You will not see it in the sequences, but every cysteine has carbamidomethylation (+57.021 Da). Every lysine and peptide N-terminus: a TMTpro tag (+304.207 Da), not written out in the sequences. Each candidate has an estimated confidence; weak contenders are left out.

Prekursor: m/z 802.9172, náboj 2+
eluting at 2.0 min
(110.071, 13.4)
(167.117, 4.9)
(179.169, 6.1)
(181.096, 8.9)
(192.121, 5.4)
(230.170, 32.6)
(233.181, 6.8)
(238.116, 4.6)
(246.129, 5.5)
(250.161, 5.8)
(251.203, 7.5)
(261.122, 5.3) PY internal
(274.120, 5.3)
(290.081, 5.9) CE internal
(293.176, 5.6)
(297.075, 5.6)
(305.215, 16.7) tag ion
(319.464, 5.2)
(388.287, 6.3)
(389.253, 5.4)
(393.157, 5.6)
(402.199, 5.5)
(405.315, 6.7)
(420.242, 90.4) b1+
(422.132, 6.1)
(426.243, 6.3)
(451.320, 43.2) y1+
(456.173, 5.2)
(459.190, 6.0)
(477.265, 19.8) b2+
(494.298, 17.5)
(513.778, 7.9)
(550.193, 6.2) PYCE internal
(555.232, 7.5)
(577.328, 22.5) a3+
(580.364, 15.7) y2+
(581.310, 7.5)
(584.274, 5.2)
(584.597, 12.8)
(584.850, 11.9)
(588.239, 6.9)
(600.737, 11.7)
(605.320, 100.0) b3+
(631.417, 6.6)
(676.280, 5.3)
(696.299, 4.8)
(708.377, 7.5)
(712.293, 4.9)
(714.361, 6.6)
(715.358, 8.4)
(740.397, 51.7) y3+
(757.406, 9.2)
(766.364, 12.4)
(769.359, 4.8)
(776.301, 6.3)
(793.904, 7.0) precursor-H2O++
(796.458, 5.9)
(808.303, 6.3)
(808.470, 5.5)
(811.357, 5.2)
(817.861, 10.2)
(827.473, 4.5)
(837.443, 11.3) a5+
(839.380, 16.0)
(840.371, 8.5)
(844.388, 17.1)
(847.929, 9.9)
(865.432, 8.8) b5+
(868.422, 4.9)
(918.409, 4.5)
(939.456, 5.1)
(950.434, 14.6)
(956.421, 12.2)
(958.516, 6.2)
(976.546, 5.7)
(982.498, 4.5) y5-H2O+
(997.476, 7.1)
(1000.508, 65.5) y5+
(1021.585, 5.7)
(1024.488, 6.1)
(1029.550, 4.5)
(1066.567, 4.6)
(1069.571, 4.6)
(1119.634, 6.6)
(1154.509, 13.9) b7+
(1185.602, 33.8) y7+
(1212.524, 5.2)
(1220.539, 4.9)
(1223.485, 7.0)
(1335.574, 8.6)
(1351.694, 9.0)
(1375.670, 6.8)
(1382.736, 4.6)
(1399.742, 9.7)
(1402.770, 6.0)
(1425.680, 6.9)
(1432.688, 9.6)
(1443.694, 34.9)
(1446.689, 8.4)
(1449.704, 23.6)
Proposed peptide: DGQPYCEK
How sure: secure, 99%
Alternative assignments: none in contention
Modifications: only the fixed ones
Chemical formula: C57[13C]14H111N13[15N]4O22S
Precursor error: +2.3 ppm
Explained intensity: 44%
Bond coverage: 6 of 7
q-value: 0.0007
Protein match: Paxillin (PXN, P49023)
Location: 400-407
Taxon: Homo sapiens
Precursor neutral mass: 1603.820 Da
Order taken from the database: P4-Y5

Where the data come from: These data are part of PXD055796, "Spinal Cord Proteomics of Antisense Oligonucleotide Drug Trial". The sample was obtained from Homo sapiens. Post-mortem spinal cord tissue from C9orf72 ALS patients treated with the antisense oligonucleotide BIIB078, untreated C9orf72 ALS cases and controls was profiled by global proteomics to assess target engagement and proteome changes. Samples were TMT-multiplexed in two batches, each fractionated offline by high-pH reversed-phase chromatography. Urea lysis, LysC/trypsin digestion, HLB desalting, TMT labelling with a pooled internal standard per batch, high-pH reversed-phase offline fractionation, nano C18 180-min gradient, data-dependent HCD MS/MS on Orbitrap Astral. Sample conditions: run type: fraction series; material: spinal cord tissue; extract: high-pH reversed-phase peptide fraction; fraction: 57. Digestion enzyme: trypsin. Data were collected with HCD fragmentation on Orbitrap Astral.